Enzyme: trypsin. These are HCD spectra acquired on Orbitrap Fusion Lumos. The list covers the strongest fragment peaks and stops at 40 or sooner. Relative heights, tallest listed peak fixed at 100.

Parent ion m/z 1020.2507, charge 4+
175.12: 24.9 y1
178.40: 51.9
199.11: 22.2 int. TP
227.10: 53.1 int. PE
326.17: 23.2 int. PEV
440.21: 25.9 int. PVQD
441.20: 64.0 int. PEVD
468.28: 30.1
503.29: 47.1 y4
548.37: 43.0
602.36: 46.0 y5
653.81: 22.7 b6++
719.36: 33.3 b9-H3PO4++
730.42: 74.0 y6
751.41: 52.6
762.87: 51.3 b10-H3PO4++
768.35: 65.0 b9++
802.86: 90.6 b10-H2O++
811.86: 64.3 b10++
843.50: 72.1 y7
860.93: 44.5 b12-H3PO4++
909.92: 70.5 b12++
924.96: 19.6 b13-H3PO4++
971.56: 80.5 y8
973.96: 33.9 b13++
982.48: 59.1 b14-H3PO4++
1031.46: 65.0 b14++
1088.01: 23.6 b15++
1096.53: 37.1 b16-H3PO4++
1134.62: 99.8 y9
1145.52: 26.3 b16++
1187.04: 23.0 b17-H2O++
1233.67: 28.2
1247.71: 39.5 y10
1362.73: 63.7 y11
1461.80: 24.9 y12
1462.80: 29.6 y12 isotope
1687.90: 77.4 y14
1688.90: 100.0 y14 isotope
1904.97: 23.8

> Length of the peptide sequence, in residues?
Peptide length = 31 residues.

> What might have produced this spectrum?
  (+304.21)-K(+304.21)GS(+79.97)DDDGGDSPVQDIDTPEVDLYQLQVNTLR, probability 99%